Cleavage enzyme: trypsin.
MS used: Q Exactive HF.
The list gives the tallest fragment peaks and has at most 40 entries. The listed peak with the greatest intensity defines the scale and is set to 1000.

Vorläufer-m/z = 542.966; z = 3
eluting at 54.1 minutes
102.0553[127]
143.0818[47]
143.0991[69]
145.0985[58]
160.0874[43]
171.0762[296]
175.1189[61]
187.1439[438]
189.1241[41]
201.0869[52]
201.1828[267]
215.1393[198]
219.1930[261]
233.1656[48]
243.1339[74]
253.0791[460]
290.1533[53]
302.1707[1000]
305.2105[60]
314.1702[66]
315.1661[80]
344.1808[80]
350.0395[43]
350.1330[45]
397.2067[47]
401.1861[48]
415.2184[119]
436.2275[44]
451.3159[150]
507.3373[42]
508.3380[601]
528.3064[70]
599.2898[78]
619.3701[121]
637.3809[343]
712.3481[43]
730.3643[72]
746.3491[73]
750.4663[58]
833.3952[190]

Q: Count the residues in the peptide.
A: Number of residues: 12.

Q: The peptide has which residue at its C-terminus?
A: Residue: lysine (K).

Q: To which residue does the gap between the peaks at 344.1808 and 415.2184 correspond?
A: A gap of 71.0376 fits alanine (A), residue mass 71.0371.

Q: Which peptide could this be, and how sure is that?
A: {"TLEALSDFLEGK(+304.21)": "99%"}

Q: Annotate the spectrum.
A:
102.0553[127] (imm(E))
143.0818[47] (unassigned)
143.0991[69] (unassigned)
145.0985[58] (unassigned)
160.0874[43] (unassigned)
171.0762[296] (unassigned)
175.1189[61] (unassigned)
187.1439[438] (a2)
189.1241[41] (unassigned)
201.0869[52] (unassigned)
201.1828[267] (unassigned)
215.1393[198] (b2)
219.1930[261] (unassigned)
233.1656[48] (unassigned)
243.1339[74] (unassigned)
253.0791[460] (unassigned)
290.1533[53] (unassigned)
302.1707[1000] (unassigned)
305.2105[60] (whole tag)
314.1702[66] (internal LEA)
315.1661[80] (unassigned)
344.1808[80] (b3)
350.0395[43] (unassigned)
350.1330[45] (internal SDF)
397.2067[47] (b4-H2O)
401.1861[48] (unassigned)
415.2184[119] (b4)
436.2275[44] (unassigned)
451.3159[150] (y1)
507.3373[42] (unassigned)
508.3380[601] (y2)
528.3064[70] (b5)
599.2898[78] (unassigned)
619.3701[121] (y3-H2O)
637.3809[343] (y3)
712.3481[43] (b7-H2O)
730.3643[72] (b7)
746.3491[73] (unassigned)
750.4663[58] (y4)
833.3952[190] (unassigned)